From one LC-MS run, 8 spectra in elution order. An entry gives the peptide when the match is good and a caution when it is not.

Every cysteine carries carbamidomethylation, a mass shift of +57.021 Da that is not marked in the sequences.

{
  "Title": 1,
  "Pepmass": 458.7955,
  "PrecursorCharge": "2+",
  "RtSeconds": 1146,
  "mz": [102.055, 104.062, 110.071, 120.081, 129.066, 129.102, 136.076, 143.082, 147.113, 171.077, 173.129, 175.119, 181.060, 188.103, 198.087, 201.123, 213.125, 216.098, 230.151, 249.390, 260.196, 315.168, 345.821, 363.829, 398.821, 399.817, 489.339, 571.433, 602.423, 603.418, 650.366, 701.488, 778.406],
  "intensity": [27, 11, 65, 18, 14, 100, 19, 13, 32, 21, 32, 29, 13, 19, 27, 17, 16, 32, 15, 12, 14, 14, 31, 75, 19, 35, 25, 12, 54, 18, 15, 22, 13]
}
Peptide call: NTVITKLK (0.90)
Modifications: none
Calculated monoisotopic mass: 915.5753 Da
Matched intensity: 38%
Observed mass: 915.576 Da
Interpreted peaks: 147.11 -> y1, 260.20 -> y2, 489.34 -> y4, 602.42 -> y5, 701.49 -> y6, 216.10 -> b2, 315.17 -> b3, 129.10 -> y1-H2O, 198.09 -> b2-H2O, 188.10 -> a2

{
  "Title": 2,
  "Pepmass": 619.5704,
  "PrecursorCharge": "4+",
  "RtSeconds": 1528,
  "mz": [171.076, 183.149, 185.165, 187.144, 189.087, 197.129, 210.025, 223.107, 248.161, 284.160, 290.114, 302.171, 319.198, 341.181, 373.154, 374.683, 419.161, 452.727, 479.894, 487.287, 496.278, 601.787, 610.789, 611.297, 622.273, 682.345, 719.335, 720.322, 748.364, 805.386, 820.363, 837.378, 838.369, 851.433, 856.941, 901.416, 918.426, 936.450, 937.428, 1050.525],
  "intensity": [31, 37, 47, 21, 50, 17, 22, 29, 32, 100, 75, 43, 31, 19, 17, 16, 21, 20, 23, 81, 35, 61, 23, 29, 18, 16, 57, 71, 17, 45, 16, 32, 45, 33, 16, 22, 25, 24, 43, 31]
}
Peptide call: no confident match
Observed mass: 2474.252 Da

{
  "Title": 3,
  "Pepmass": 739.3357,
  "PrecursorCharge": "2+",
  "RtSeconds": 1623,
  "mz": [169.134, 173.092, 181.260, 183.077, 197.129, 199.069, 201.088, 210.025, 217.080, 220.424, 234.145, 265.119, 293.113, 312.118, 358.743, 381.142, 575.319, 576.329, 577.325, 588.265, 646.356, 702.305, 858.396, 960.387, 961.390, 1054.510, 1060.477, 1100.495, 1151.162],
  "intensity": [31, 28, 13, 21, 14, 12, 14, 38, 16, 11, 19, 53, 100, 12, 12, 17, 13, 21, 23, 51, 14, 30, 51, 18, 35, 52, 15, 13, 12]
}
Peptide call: YEMPVGVNPNDDK (0.90)
Modifications: none
Calculated monoisotopic mass: 1476.6555 Da
Matched intensity: 51%
Observed mass: 1476.657 Da
Interpreted peaks: 588.27 -> y5, 702.31 -> y6, 858.40 -> y8, 1054.51 -> y10, 293.11 -> b2, 265.12 -> a2, 169.13 -> internal PV-CO, 197.13 -> internal PV

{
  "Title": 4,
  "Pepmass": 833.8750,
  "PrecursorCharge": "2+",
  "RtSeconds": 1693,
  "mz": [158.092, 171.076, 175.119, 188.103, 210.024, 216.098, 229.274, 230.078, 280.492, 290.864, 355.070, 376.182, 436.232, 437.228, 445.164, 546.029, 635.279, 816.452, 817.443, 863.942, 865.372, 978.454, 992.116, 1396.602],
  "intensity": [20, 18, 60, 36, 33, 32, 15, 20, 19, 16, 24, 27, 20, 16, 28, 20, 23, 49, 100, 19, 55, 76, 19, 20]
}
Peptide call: NTNDMILTECVNDK (0.90)
Modifications: only the fixed ones
Calculated monoisotopic mass: 1665.7338 Da
Matched intensity: 36%
Observed mass: 1665.735 Da
Interpreted peaks: 376.18 -> y3, 635.28 -> y5, 865.37 -> y7, 978.45 -> y8, 216.10 -> b2, 445.16 -> b4, 188.10 -> a2

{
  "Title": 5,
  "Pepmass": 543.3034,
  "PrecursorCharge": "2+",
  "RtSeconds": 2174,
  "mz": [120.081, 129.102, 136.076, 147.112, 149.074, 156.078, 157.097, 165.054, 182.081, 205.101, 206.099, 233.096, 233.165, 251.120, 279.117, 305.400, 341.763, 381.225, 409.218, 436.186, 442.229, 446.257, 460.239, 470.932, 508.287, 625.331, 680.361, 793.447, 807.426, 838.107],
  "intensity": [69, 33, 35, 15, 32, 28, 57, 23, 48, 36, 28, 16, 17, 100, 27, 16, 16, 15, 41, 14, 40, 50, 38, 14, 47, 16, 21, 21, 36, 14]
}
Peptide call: unidentified
Observed mass: 1084.592 Da

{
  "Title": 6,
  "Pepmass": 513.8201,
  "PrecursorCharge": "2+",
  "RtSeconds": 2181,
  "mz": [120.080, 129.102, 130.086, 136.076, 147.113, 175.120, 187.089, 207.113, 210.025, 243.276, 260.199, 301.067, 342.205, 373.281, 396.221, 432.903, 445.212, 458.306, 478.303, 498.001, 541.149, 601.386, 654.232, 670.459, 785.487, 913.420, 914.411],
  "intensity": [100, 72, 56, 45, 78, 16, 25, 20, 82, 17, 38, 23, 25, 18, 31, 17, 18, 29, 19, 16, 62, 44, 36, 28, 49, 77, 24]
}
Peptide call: not identified
Observed mass: 1025.626 Da

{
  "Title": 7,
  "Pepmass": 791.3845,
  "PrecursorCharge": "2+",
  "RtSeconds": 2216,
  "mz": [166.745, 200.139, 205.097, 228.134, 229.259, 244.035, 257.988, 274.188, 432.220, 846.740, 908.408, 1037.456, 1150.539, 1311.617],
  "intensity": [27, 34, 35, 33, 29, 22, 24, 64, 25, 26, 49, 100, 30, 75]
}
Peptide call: GFINIETDESGLMR (0.90)
Modifications: none
Calculated monoisotopic mass: 1580.7505 Da
Matched intensity: 53%
Observed mass: 1580.754 Da
Interpreted peaks: 908.41 -> y8, 1037.46 -> y9, 1150.54 -> y10, 205.10 -> b2, 432.22 -> b4, 200.14 -> internal IN-CO, 228.13 -> internal IN

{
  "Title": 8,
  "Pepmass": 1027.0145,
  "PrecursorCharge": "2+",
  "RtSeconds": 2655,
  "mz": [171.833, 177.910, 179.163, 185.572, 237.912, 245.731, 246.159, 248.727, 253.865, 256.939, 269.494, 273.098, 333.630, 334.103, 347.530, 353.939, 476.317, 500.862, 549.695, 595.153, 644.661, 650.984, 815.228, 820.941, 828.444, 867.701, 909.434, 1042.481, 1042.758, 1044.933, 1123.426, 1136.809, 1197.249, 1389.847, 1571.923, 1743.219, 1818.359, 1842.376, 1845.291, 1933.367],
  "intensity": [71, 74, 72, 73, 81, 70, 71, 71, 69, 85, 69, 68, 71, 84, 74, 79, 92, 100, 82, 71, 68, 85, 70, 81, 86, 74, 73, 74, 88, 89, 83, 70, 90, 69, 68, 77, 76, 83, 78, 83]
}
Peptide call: unknown
Observed mass: 2052.014 Da

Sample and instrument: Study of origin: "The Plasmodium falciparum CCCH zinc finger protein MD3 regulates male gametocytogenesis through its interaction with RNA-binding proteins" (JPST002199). The study asks how the CCCH zinc finger protein MD3 controls male gametocyte development in Plasmodium falciparum. Proximity labelling (BioID) of MD3 in gametocytes, followed by mass spectrometry of the biotinylated proteins, was used to map its interaction network. For digestion, trypsin was used. Fragmentation used: HCD.